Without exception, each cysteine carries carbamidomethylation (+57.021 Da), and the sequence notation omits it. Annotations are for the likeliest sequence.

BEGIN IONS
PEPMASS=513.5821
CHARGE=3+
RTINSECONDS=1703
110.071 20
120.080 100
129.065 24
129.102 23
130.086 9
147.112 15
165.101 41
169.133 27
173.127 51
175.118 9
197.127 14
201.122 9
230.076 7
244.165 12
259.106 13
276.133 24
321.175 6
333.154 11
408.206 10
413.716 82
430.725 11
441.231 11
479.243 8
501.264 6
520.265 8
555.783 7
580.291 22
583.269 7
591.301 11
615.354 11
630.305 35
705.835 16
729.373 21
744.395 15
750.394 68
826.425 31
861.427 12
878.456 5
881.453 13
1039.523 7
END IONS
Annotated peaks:
m/z 110.071: immonium H
m/z 129.065: b2
m/z 175.118: y1
m/z 441.231: y8^2+
m/z 520.265: y10^2+
m/z 555.783: y11^2+
m/z 591.301: y12^2+
m/z 615.354: y6
m/z 705.835: y15^2+
m/z 744.395: y7
m/z 881.453: y8
m/z 1039.523: y10
Match: GAGGDAASAHEALQAGR, confident, 99%
Formula: C61H99N23O24
Precursor mass error: +0.7 ppm
Intensity explained: 18%
Cleavages seen: 8 of 16

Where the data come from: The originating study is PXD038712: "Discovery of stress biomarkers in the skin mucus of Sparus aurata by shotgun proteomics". This sample is of Sparus aurata origin. Experimental condition: material: skin mucus; treatment: hypoxia. For digestion, trypsin was used. The spectra were recorded on Q Exactive.